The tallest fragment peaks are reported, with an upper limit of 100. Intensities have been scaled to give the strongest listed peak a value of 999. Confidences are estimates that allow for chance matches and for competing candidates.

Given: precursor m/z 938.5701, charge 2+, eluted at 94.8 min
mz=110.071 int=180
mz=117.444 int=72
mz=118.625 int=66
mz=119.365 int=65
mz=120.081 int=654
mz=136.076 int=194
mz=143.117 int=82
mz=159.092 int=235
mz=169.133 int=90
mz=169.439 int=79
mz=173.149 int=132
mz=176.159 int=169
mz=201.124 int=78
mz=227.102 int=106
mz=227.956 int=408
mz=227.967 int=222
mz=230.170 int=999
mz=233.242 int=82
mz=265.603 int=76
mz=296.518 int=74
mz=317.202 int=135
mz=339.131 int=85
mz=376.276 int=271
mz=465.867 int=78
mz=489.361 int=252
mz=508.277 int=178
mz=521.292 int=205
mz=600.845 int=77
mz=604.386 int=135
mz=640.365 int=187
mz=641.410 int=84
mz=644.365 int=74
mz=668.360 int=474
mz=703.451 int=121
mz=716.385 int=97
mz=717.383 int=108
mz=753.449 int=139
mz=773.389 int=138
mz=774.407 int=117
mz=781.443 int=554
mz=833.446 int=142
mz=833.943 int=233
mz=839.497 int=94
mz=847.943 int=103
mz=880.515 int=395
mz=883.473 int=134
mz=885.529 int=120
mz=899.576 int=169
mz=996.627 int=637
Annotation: y(1) at 376.276, y(2) at 489.361, y(3) at 604.386, y(4) at 703.451, y(6) at 899.576, y(7) at 996.627, b(1) at 317.202, b(3) at 521.292, b(4) at 668.360, b(5) at 781.443, b(6) at 880.515, a(4) at 640.365, a(5) at 753.449, internal PPVVD at 508.277, imm. F at 120.081, tag ion at 230.170
Call: (tmt)-SFGFLVPPVVDLK(tmt)
How sure: 99%
Other contenders: none
PTMs: a TMT 6/10/11-plex tag on the N-terminus and a TMT 6/10/11-plex tag on K13; Calculated monoisotopic mass: 1875.1276 Da; Mass error: -1.0 ppm; Explained intensity: 57%; Cleavages seen: 10 of 12; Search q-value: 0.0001; From protein: Probable ATP-dependent RNA helicase pitchoune (pit, Q9VD51); Protein positions: 620-632; Order taken from the database: F2-G3, P8-V9

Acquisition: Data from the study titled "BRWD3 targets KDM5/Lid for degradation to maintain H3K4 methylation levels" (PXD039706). Derived from Drosophila melanogaster. The sample: material: embryos; time: 18-24 h after egg laying; extract: anti-HA immunoprecipitation; mixed conditions: BRWD3-HA IP and Oregon-R control IP, 3 replicates each. Proteins were cut into peptides with trypsin. These are HCD spectra acquired on Orbitrap Fusion.